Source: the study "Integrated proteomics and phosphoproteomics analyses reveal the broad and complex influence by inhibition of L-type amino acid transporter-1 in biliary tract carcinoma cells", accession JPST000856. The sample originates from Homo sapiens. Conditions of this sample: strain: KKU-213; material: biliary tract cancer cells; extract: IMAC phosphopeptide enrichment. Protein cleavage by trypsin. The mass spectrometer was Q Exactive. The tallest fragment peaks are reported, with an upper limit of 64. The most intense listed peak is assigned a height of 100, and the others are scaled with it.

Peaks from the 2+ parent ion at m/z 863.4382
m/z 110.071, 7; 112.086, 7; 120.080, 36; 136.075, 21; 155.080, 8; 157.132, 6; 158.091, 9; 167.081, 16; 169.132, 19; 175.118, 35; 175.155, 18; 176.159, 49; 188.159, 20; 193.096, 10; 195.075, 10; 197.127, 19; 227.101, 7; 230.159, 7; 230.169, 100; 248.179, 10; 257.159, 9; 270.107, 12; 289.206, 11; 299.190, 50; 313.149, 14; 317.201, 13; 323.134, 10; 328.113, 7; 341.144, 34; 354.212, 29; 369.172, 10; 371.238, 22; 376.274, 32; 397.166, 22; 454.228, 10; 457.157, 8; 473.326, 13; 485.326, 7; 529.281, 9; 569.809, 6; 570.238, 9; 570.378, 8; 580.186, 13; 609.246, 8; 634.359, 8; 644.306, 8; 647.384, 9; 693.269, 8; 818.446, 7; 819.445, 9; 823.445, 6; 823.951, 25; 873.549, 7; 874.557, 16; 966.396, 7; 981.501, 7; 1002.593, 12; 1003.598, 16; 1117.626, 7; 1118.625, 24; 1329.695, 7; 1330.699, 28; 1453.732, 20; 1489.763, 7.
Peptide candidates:
1. (tmt)-S(ph)PDDELLYLPVR (confidence 99%)
Calculated monoisotopic mass: 1724.8589 Da; Error: +1.7 ppm; Explained intensity: 35%; Bonds covered: 8 of 11; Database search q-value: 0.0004; Protein match: Tumor protein 63 (TP63, Q9H3D4); Residues: 395-406; Protein's organism: Homo sapiens; Neutral mass: 1724.862 Da
Peak annotations: whole tag = 230.17 | y1 = 175.12 | y3-17 = 354.21 | b1 = 397.17 | y3 = 371.24 | immonium Y = 136.08 | y8 = 1002.59 | a1 = 369.17 | int(PDDEL) = 570.24 | y5 = 647.38 | y2-17 = 257.16 | y1-17 = 158.09 | int(PDDE) = 457.16 | b3 = 609.25 | y7 = 873.55 | b7-98 = 981.50 | y9 = 1117.63 | int(PDD) = 328.11 | immonium R-17 = 112.09 | y11 = 1329.70 | b6 = 966.40